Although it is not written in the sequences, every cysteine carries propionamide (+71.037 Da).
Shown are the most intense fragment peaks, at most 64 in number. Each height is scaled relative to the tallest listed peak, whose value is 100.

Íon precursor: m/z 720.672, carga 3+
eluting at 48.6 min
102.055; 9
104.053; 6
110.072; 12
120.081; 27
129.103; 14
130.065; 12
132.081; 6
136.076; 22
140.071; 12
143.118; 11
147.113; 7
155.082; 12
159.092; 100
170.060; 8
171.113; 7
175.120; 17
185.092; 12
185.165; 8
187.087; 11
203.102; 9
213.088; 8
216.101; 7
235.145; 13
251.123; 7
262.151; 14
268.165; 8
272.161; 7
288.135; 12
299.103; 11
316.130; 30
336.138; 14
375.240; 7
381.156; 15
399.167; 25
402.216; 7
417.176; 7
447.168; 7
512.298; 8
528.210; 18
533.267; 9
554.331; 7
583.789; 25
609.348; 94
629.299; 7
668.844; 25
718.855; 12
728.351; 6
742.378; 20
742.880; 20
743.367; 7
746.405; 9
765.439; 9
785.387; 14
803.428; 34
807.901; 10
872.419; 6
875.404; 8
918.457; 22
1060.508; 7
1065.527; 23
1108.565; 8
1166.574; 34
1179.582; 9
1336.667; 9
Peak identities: 175.120 is y1, 262.151 is y2, 375.240 is y3, 512.298 is y4, 609.348 is y5, 746.405 is y6, 803.428 is y7, 402.216 is y7++, 918.457 is y8, 1065.527 is y9, 533.267 is y9++, 1166.574 is y10, 583.789 is y10++, 1336.667 is y12, 668.844 is y12++, 742.378 is y13++, 807.901 is y14++, 872.419 is y15++, 417.176 is b3, 213.088 is b2-H2O, 399.167 is b3-H2O, 528.210 is b4-H2O, 102.055 is a1, 203.102 is a2, 143.118 is internal-GI-CO, 171.113 is internal-GI, 272.161 is internal-GIT, 288.135 is internal-TW, 316.130 is internal-WE, 336.138 is internal-MFG, 447.168 is internal-WEM, 104.053 is imm(M), 110.072 is imm(H), 120.081 is imm(F), 159.092 is imm(W), 742.880 is y13++ 13C
Putative IDs: {"ETWEMFGITFDGHPHLSR": "99%"}
Calculated monoisotopic mass: 2158.9895 Da | Backbone bonds with an ion: 14 of 17 | Order taken from the database: E1-W3, G7-I8

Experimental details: Digestion enzyme: trypsin. What were the spectra measured on? Q Exactive.